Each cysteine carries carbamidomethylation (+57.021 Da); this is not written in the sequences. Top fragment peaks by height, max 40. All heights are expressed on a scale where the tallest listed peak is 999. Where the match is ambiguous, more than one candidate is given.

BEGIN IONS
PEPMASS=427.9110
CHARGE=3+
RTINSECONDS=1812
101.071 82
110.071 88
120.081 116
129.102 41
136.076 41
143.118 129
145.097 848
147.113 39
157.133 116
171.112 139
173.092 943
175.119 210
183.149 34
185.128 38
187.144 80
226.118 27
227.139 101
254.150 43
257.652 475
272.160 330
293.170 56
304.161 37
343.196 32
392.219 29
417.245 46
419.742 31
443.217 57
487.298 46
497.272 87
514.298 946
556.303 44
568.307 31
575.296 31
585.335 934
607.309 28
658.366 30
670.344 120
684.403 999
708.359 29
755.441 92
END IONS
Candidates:
#1 RTTWLHQALR (0.90)
Modifications: none; Elemental formula: C57H92N20O14; Monoisotopic mass: 1280.7102 Da; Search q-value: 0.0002; From protein: C-terminal-binding protein 1 (Ctbp1, O88712); Protein's organism: Mus musculus; Measured neutral mass: 1280.711 Da
Fragment annotation: 175.12 = y1, 110.07 = H immonium, 101.07 = Q immonium, 487.30 = y4, 658.37 = b5

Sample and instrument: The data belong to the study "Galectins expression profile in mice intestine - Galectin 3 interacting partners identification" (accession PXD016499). The sample comes from Mus musculus. Jejunum enterocyte lysates (Triton X-100/NP40); lactose-agarose pull-down with on-bead trypsin/LysC digestion, or Gal3-His Ni-NTA pull-down, SDS-PAGE band, in-gel digestion, StageTip desalting; nanoLC-MS/MS on Q Exactive HF-X or Orbitrap Fusion. Experimental condition: strain: C57BL/6; material: jejunum enterocytes. Peptides were produced with trypsin as the protease. The fragments were produced by HCD.